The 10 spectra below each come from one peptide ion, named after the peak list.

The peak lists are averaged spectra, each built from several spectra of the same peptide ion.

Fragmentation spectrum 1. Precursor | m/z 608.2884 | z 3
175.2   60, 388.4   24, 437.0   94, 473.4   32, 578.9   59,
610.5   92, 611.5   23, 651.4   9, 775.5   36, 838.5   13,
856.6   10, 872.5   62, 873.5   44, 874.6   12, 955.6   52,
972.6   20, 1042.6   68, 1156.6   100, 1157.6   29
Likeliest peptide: WFAYVNSTEDHVQAR, 0.90
Monoisotopic mass: 1821.8434 Da
Residues whose order the peaks leave open: W1-V5, T8-D10, V12-A14
Peaks accounted for:
175.2   60 <y1>, 388.4   24 <none>, 437.0   94 <none>, 473.4   32 <y4>, 578.9   59 <y10++>,
610.5   92 <y5>, 611.5   23 <y5 isotope>, 651.4   9 <none>, 775.5   36 <none>, 838.5   13 <none>,
856.6   10 <none>, 872.5   62 <none>, 873.5   44 <none>, 874.6   12 <none>, 955.6   52 <y8>,
972.6   20 <none>, 1042.6   68 <y9>, 1156.6   100 <y10>, 1157.6   29 <y10 isotope>

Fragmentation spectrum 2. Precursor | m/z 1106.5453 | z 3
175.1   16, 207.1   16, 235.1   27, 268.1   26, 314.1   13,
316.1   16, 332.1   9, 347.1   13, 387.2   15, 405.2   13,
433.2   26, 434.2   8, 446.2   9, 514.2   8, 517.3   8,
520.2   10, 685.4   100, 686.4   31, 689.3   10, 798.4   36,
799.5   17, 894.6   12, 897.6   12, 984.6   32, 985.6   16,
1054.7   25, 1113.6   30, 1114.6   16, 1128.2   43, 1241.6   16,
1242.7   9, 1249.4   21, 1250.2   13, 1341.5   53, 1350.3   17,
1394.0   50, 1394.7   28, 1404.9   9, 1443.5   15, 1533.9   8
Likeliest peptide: VVSFVSW(+15.99)ELFDEQSDEYKESVLPAAVTAR, 0.99
Monoisotopic mass: 3316.6140 Da
Residues whose order the peaks leave open: V1-F4, E8-L9, D11-D15, P23-A24, T27-A28
Peaks accounted for:
175.1   16 <y1>, 207.1   16 <none>, 235.1   27 <none>, 268.1   26 <b3-H2O>, 314.1   13 <none>,
316.1   16 <none>, 332.1   9 <none>, 347.1   13 <y3>, 387.2   15 <none>, 405.2   13 <a4>,
433.2   26 <b4>, 434.2   8 <b4 isotope>, 446.2   9 <y4>, 514.2   8 <b5-H2O>, 517.3   8 <y5>,
520.2   10 <none>, 685.4   100 <y7>, 686.4   31 <y7 isotope>, 689.3   10 <none>, 798.4   36 <y8>,
799.5   17 <y8 isotope>, 894.6   12 <none>, 897.6   12 <y9>, 984.6   32 <y10>, 985.6   16 <y10 isotope>,
1054.7   25 <y19++>, 1113.6   30 <y11>, 1114.6   16 <y11 isotope>, 1128.2   43 <y20++>, 1241.6   16 <y12>,
1242.7   9 <y12 isotope>, 1249.4   21 <y22++>, 1250.2   13 <none>, 1341.5   53 <none>, 1350.3   17 <y23++>,
1394.0   50 <y24++>, 1394.7   28 <none>, 1404.9   9 <y13>, 1443.5   15 <y25++>, 1533.9   8 <y14>

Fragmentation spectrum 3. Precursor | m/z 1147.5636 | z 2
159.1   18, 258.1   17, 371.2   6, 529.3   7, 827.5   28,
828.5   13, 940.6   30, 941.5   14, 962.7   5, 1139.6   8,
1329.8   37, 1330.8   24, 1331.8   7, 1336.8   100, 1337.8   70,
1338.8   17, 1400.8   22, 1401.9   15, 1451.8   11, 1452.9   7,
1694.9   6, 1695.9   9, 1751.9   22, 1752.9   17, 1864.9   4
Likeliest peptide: WAATLGGGEDPWLLEHADLSR, 0.90
Monoisotopic mass: 2293.1127 Da
Residues whose order the peaks leave open: W1-A2, A3-T4, G7-E9, P11-L13, E15-R21
Peaks accounted for:
159.1   18 <none>, 258.1   17 <b2>, 371.2   6 <none>, 529.3   7 <none>, 827.5   28 <y7>,
828.5   13 <y7 isotope>, 940.6   30 <y8>, 941.5   14 <y8 isotope>, 962.7   5 <none>, 1139.6   8 <none>,
1329.8   37 <none>, 1330.8   24 <none>, 1331.8   7 <none>, 1336.8   100 <y11>, 1337.8   70 <y11 isotope>,
1338.8   17 <none>, 1400.8   22 <none>, 1401.9   15 <none>, 1451.8   11 <y12>, 1452.9   7 <y12 isotope>,
1694.9   6 <y15>, 1695.9   9 <none>, 1751.9   22 <y16>, 1752.9   17 <y16 isotope>, 1864.9   4 <y17>

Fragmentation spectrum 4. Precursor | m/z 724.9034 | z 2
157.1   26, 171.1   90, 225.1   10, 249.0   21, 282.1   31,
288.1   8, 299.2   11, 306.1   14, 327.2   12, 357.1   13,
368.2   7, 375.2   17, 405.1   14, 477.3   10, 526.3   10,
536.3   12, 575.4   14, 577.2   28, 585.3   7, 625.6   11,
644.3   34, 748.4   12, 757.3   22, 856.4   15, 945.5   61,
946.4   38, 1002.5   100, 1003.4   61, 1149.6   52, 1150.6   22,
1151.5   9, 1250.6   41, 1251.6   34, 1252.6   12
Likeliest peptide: VVTFGPTGLTTEVK, 0.90
Monoisotopic mass: 1447.7922 Da
Residues whose order the peaks leave open: P6-L9, E12-K14
Peaks accounted for:
157.1   26 <none>, 171.1   90 <a2>, 225.1   10 <none>, 249.0   21 <none>, 282.1   31 <b3-H2O>,
288.1   8 <none>, 299.2   11 <none>, 306.1   14 <none>, 327.2   12 <none>, 357.1   13 <y3-H2O>,
368.2   7 <none>, 375.2   17 <y3>, 405.1   14 <none>, 477.3   10 <none>, 526.3   10 <none>,
536.3   12 <none>, 575.4   14 <y11++>, 577.2   28 <y5>, 585.3   7 <none>, 625.6   11 <none>,
644.3   34 <none>, 748.4   12 <none>, 757.3   22 <none>, 856.4   15 <none>, 945.5   61 <y9>,
946.4   38 <y9 isotope>, 1002.5   100 <y10>, 1003.4   61 <y10 isotope>, 1149.6   52 <y11>, 1150.6   22 <y11 isotope>,
1151.5   9 <none>, 1250.6   41 <y12>, 1251.6   34 <y12 isotope>, 1252.6   12 <none>

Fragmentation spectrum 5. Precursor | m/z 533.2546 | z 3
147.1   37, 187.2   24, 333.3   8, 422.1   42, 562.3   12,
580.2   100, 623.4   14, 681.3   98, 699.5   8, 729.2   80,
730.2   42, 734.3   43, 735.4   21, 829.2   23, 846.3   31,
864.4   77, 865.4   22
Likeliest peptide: YSHEETVATASFAGK, 0.90
Monoisotopic mass: 1596.7420 Da
Residues whose order the peaks leave open: Y1-V7, A10-S11, F12-G14
Peaks accounted for:
147.1   37 <y1>, 187.2   24 <y2-NH3>, 333.3   8 <none>, 422.1   42 <y4>, 562.3   12 <y6-H2O>,
580.2   100 <y6>, 623.4   14 <none>, 681.3   98 <y7>, 699.5   8 <none>, 729.2   80 <b6-H2O>,
730.2   42 <b6-H2O isotope>, 734.3   43 <none>, 735.4   21 <none>, 829.2   23 <none>, 846.3   31 <b7>,
864.4   77 <none>, 865.4   22 <none>

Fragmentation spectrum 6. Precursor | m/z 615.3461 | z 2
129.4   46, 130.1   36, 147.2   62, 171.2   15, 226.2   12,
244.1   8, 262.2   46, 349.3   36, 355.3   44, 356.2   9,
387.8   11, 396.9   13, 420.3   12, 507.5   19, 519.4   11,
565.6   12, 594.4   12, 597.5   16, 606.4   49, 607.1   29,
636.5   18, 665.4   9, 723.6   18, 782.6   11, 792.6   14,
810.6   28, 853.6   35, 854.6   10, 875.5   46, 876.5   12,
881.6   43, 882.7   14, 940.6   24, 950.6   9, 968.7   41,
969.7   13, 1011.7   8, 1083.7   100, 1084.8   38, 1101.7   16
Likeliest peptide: VVRPLASSASDK, 0.99
Monoisotopic mass: 1228.6776 Da
Residues whose order the peaks leave open: V1-R3, P4-L5
Peaks accounted for:
129.4   46 <none>, 130.1   36 <y1-NH3>, 147.2   62 <y1>, 171.2   15 <a2>, 226.2   12 <none>,
244.1   8 <y2-H2O>, 262.2   46 <y2>, 349.3   36 <y3>, 355.3   44 <b3>, 356.2   9 <b3 isotope>,
387.8   11 <none>, 396.9   13 <none>, 420.3   12 <y4>, 507.5   19 <y10-H2O++ or y5>, 519.4   11 <none>,
565.6   12 <b5>, 594.4   12 <y6>, 597.5   16 <none>, 606.4   49 <p-H2O++>, 607.1   29 <none>,
636.5   18 <b6>, 665.4   9 <y7>, 723.6   18 <b7>, 782.6   11 <a8>, 792.6   14 <b8-H2O>,
810.6   28 <b8>, 853.6   35 <none>, 854.6   10 <none>, 875.5   46 <y9>, 876.5   12 <y9 isotope>,
881.6   43 <b9>, 882.7   14 <b9 isotope>, 940.6   24 <a10>, 950.6   9 <b10-H2O>, 968.7   41 <b10>,
969.7   13 <b10 isotope>, 1011.7   8 <none>, 1083.7   100 <b11>, 1084.8   38 <b11 isotope>, 1101.7   16 <none>

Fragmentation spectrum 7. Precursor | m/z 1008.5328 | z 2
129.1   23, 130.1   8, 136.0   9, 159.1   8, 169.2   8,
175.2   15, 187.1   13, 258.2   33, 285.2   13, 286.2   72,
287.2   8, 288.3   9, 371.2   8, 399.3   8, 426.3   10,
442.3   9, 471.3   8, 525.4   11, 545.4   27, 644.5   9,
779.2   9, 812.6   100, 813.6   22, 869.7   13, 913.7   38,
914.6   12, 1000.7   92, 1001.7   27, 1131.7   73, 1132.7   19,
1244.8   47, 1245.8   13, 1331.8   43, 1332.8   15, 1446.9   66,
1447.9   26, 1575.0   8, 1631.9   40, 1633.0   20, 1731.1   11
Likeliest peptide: VWVGQN(+0.98)SLMSTPAVSAVIR, 0.90; or VWVGQ(+0.98)NSLMSTPAVSAVIR, 0.05
The fragments leave the site open.
Monoisotopic mass: 2015.0510 Da
Residues whose order the peaks leave open: V1-W2, P12-A13, S15-V17
Peaks accounted for for the leading candidate:
129.1   23 <none>, 130.1   8 <none>, 136.0   9 <none>, 159.1   8 <imm. W>, 169.2   8 <none>,
175.2   15 <y1>, 187.1   13 <none>, 258.2   33 <a2>, 285.2   13 <none>, 286.2   72 <b2>,
287.2   8 <none>, 288.3   9 <y2>, 371.2   8 <none>, 399.3   8 <none>, 426.3   10 <none>,
442.3   9 <b4>, 471.3   8 <none>, 525.4   11 <none>, 545.4   27 <y5>, 644.5   9 <y6>,
779.2   9 <y15-H2O++>, 812.6   100 <y8>, 813.6   22 <y8 isotope>, 869.7   13 <none>, 913.7   38 <y9>,
914.6   12 <y9 isotope>, 1000.7   92 <y10>, 1001.7   27 <y10 isotope>, 1131.7   73 <y11>, 1132.7   19 <y11 isotope>,
1244.8   47 <y12>, 1245.8   13 <y12 isotope>, 1331.8   43 <y13>, 1332.8   15 <y13 isotope>, 1446.9   66 <y14>,
1447.9   26 <y14 isotope>, 1575.0   8 <y15>, 1631.9   40 <y16>, 1633.0   20 <y16 isotope>, 1731.1   11 <y17>

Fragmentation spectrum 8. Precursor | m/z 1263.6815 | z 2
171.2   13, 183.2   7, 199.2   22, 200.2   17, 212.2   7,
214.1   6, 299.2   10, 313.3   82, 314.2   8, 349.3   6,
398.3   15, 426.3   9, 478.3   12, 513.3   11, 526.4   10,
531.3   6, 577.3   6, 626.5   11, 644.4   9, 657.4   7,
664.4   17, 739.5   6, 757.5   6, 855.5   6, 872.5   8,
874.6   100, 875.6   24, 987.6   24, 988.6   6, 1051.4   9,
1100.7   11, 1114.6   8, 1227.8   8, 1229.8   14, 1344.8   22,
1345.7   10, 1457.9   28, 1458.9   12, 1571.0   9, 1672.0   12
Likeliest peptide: VVNIPNSMTILDELLPISVEMAK, 0.99
Monoisotopic mass: 2525.3485 Da
Residues whose order the peaks leave open: P5-M8, P16-I17, M21-K23
Peaks accounted for:
171.2   13 <a2>, 183.2   7 <none>, 199.2   22 <b2>, 200.2   17 <none>, 212.2   7 <none>,
214.1   6 <none>, 299.2   10 <none>, 313.3   82 <b3>, 314.2   8 <none>, 349.3   6 <y3>,
398.3   15 <a4>, 426.3   9 <b4>, 478.3   12 <y4>, 513.3   11 <none>, 526.4   10 <none>,
531.3   6 <none>, 577.3   6 <y5>, 626.5   11 <none>, 644.4   9 <none>, 657.4   7 <none>,
664.4   17 <y6>, 739.5   6 <none>, 757.5   6 <none>, 855.5   6 <b8>, 872.5   8 <none>,
874.6   100 <y8>, 875.6   24 <y8 isotope>, 987.6   24 <y9>, 988.6   6 <y9 isotope>, 1051.4   9 <y19++>,
1100.7   11 <y10>, 1114.6   8 <none>, 1227.8   8 <none>, 1229.8   14 <y11>, 1344.8   22 <y12>,
1345.7   10 <y12 isotope>, 1457.9   28 <y13>, 1458.9   12 <y13 isotope>, 1571.0   9 <y14>, 1672.0   12 <y15>

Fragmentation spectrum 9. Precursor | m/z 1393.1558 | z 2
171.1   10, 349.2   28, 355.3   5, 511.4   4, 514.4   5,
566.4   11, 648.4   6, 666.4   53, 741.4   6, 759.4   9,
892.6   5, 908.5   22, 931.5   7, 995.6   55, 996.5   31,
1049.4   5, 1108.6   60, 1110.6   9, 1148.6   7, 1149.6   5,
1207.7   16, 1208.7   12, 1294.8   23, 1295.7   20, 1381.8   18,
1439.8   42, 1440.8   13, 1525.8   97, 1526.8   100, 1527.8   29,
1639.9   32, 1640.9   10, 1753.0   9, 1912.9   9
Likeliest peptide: VVGDTSAEDC(+57.02)LISGSSVLSEITSESSR, 0.90
Monoisotopic mass: 2784.2971 Da
Residues whose order the peaks leave open: V1-E8, D9-I12, S13-G14, E20-I21, T22-E24, S25-R27
Peaks accounted for:
171.1   10 <a2>, 349.2   28 <y3>, 355.3   5 <none>, 511.4   4 <none>, 514.4   5 <none>,
566.4   11 <none>, 648.4   6 <y6-H2O>, 666.4   53 <y6>, 741.4   6 <b8-H2O>, 759.4   9 <b8>,
892.6   5 <none>, 908.5   22 <y8>, 931.5   7 <none>, 995.6   55 <y9>, 996.5   31 <y9 isotope>,
1049.4   5 <none>, 1108.6   60 <y10>, 1110.6   9 <none>, 1148.6   7 <y22-H2O++>, 1149.6   5 <none>,
1207.7   16 <y11>, 1208.7   12 <y11 isotope>, 1294.8   23 <y12>, 1295.7   20 <y12 isotope>, 1381.8   18 <y13>,
1439.8   42 <none>, 1440.8   13 <none>, 1525.8   97 <y15>, 1526.8   100 <y15 isotope>, 1527.8   29 <none>,
1639.9   32 <none>, 1640.9   10 <none>, 1753.0   9 <none>, 1912.9   9 <none>

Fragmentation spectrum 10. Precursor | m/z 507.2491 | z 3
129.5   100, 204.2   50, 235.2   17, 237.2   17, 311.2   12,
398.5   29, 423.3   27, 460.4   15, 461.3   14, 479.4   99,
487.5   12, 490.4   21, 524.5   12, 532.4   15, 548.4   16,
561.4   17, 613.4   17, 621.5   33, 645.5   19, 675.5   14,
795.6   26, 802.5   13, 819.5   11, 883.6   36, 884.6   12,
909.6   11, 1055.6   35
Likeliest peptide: YDWTASHVHLYK, 0.90
Monoisotopic mass: 1518.7256 Da
Residues whose order the peaks leave open: Y1-D2, T4-A5, S6-H9, L10-K12
Peaks accounted for:
129.5   100 <none>, 204.2   50 <none>, 235.2   17 <none>, 237.2   17 <none>, 311.2   12 <none>,
398.5   29 <b10-H2O+++ or y6++>, 423.3   27 <y3>, 460.4   15 <none>, 461.3   14 <none>, 479.4   99 <none>,
487.5   12 <none>, 490.4   21 <none>, 524.5   12 <none>, 532.4   15 <none>, 548.4   16 <b4-H2O>,
561.4   17 <none>, 613.4   17 <none>, 621.5   33 <y10++>, 645.5   19 <none>, 675.5   14 <none>,
795.6   26 <none>, 802.5   13 <none>, 819.5   11 <none>, 883.6   36 <y7>, 884.6   12 <y7 isotope>,
909.6   11 <none>, 1055.6   35 <y9>

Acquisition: Source species: Zea mays. Peptides were fragmented with HCD. Low-resolution MS/MS; allow 0.5 m/z on fragment masses.